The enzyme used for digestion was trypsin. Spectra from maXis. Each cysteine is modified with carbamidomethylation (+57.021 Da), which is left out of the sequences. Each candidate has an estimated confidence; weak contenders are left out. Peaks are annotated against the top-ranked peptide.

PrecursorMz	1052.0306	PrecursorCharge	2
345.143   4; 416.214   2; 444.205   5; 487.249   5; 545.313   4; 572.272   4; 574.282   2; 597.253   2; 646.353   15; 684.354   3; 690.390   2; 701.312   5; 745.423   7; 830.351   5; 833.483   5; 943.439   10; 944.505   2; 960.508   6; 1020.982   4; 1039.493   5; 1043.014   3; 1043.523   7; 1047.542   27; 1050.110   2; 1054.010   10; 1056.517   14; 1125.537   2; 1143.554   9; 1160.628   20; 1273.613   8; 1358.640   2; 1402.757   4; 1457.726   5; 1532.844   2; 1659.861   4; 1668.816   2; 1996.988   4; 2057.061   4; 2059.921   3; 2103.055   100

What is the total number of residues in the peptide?
18 residues in total.

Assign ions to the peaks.
545.313 y4 | 646.353 y5 | 745.423 y6 | 960.508 y8 | 1047.542 y9 | 1160.628 y10 | 1402.757 y12 | 1659.861 y14 | 345.143 b3 | 444.205 b4 | 572.272 b5 | 701.312 b6 | 830.351 b7 | 943.439 b8 | 1056.517 b9 | 1143.554 b10 | 1358.640 b12 | 1457.726 b13 | 1039.493 b9-NH3 | 1125.537 b10-H2O | 1668.816 b15-H2O | 416.214 a4 | 1043.014 p-H2O 2+ | 1043.523 p-NH3 2+ | 2103.055 p

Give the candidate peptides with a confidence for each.
SEQVQEELLSSQVTQELR (near certain)

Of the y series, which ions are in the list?
y4, y5, y6, y8, y9, y10, y12 and y14.

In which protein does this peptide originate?
Apolipoprotein E (APOE, P02649), residues 62 to 79.

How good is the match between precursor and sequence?
Since the calculated m/z is 1052.0318, the error works out to -1.2 ppm.